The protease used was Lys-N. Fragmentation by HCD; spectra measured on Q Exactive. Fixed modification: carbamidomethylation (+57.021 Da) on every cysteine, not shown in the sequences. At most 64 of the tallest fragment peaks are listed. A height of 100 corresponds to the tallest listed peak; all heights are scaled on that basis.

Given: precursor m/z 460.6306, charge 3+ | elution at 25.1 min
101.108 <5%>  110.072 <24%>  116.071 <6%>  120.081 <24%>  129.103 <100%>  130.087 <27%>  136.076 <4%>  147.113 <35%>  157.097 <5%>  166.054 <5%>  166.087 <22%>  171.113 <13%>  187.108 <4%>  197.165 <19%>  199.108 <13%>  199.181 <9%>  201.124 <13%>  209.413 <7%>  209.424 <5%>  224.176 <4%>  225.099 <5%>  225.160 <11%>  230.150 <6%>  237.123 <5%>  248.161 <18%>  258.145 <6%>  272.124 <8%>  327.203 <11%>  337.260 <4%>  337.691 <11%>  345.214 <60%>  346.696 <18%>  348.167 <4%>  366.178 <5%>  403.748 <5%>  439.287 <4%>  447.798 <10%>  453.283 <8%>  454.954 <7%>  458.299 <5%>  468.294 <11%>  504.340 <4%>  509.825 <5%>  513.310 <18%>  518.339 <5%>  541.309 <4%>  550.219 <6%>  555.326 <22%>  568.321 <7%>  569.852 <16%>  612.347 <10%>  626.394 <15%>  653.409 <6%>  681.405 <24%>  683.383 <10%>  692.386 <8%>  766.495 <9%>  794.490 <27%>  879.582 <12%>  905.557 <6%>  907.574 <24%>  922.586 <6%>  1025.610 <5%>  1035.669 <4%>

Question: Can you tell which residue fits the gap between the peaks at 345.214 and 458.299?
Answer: The gap comes to 113.085. The residue that fits is leucine or isoleucine (L/I), residue mass 113.084.

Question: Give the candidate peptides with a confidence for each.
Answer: KLIPRNTVIPTK (confidence 0.99)

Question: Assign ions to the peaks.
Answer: 147.113 y1+ +K, 248.161 y2+ +T, 345.214 y3+ +P, 458.299 y4+ +I, 1025.610 y9+, 513.310 y9++, 569.852 y10++ +I, 626.394 y11++ +L, 922.586 b8+, 1035.669 b9+ +I, 518.339 b9++, 129.103 y1-H2O+, 130.087 y1-NH3+, 230.150 y2-H2O+, 116.071 y2-NH3++, 327.203 y3-H2O+, 224.176 b2-H2O+, 225.160 b2-NH3+, 337.260 b3-H2O+, 403.748 b7-NH3++, 905.557 b8-NH3+, 453.283 b8-NH3++, 509.825 b9-NH3++, 101.108 a1+, 454.954 p-NH3+++, 568.321 internal PRNTV, 681.405 internal PRNTVI

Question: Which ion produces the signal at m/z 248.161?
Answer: For m/z 248.161, the assignment is y2+: the last 2 residues (TK), charge 1+.

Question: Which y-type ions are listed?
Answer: y1, y2, y3, y4, y9, y10 and y11.

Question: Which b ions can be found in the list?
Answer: b8 and b9.